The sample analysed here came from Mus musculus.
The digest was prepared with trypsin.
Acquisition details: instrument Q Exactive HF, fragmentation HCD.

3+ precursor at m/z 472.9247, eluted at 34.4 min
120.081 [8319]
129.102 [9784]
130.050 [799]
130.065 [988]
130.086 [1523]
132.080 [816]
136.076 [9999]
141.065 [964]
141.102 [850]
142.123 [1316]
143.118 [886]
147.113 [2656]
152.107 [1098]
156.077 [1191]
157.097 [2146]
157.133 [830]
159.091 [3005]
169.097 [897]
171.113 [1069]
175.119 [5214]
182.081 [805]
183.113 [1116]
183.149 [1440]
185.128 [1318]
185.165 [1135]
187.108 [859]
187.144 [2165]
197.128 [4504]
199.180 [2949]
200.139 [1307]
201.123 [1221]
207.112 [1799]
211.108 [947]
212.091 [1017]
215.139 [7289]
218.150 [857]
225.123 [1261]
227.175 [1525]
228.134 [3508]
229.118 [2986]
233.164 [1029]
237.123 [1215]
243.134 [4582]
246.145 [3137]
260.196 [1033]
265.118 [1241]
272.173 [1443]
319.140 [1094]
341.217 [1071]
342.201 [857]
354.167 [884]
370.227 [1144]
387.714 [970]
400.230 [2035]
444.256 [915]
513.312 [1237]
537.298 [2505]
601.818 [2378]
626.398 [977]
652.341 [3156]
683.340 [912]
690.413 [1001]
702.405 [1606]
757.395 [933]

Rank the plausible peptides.
LTEWLVTENRR - 99%

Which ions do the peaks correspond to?
175.119 y1 +R; 387.714 y6++; 444.256 y7++ +L; 537.298 y8++ +W; 601.818 y9++ +E; 652.341 y10++ +T; 215.139 b2 +LT; 757.395 y6-NH3; 197.128 b2-H2O; 187.144 a2; 159.091 imm(W)

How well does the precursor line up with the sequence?
The m/z calculates to 472.9246, so the error is +0.1 ppm.

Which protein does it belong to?
Angiotensin-converting enzyme (Ace, P09470), residues 1209 to 1219.